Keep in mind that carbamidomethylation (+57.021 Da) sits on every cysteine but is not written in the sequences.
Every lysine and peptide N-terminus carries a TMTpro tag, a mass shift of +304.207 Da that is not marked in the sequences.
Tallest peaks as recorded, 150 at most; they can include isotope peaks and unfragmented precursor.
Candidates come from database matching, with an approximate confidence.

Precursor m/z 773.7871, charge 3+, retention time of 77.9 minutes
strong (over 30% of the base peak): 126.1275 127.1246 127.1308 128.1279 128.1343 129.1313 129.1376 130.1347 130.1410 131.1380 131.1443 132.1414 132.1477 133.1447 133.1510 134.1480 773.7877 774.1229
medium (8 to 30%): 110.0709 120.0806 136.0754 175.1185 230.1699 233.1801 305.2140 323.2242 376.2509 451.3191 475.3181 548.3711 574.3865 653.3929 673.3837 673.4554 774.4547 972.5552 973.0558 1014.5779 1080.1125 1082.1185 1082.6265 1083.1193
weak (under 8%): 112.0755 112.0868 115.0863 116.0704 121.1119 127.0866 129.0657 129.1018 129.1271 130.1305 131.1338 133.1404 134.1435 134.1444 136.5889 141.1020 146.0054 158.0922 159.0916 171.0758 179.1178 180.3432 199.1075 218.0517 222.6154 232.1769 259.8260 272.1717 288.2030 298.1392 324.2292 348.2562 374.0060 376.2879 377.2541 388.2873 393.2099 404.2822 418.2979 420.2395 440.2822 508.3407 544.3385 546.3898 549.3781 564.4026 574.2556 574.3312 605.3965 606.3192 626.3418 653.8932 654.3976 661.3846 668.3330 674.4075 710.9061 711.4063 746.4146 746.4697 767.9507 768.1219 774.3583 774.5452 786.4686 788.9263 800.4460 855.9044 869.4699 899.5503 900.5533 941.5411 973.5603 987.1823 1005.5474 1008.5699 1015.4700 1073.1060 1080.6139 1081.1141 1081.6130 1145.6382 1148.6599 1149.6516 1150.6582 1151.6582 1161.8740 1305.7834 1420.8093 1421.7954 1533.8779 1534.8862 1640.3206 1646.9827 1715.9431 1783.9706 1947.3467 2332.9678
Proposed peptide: APAEILN(deam)GKEISAQIR
How sure: near certain
Other possibilities: n/a
PTMs: deamidation on N7
Precursor mass error: -2.6 ppm
Bonds covered: 9 of 15
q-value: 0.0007
Protein match: C-1-tetrahydrofolate synthase, cytoplasmic (MTHFD1, P11586)
Location: 2-17
Measured neutral mass: 2318.339 Da
Fragment annotation:
* 112.0868 = immonium R-NH3
* 126.1275 = tag reporter
* 127.1246 = tag reporter
* 127.1308 = tag reporter
* 128.1279 = tag reporter
* 128.1343 = tag reporter
* 129.1271 = tag reporter
* 129.1313 = tag reporter
* 129.1376 = tag reporter
* 130.1305 = tag reporter
* 130.1347 = tag reporter
* 130.1410 = tag reporter
* 131.1338 = tag reporter
* 131.1380 = tag reporter
* 131.1443 = tag reporter
* 132.1414 = tag reporter
* 132.1477 = tag reporter
* 133.1404 = tag reporter
* 133.1447 = tag reporter
* 133.1510 = tag reporter
* 134.1435 = tag reporter
* 134.1444 = tag reporter
* 134.1480 = tag reporter
* 158.0922 = y1-NH3
* 175.1185 = y1
* 288.2030 = y2
* 298.1392 = int PAE
* 305.2140 = whole tag
* 348.2562 = a1
* 376.2509 = b1
* 377.2541 = b1 M+1
* 544.3385 = b3
* 574.3312 = y5
* 653.3929 = y9^2+
* 653.8932 = y9^2+ M+1
* 654.3976 = y9^2+ M+2
* 673.3837 = b4
* 710.9061 = y10^2+
* 711.4063 = y10^2+ M+1
* 773.7877 = prec^3+
* 774.1229 = prec^3+ M+1
* 774.4547 = prec^3+ M+2
* 786.4686 = b5
* 899.5503 = b6
* 900.5533 = b6 M+1
* 972.5552 = y15^2+
* 973.0558 = y15^2+ M+1
* 973.5603 = y15^2+ M+2
* 1014.5779 = b7
* 1305.7834 = y9
* 1420.8093 = y10
* 1533.8779 = y11
* 1534.8862 = y11 M+1
* 1646.9827 = y12

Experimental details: Sample source (organism): Homo sapiens. The digesting enzyme was trypsin. Fragmentation: HCD; instrument: Orbitrap Exploris 480.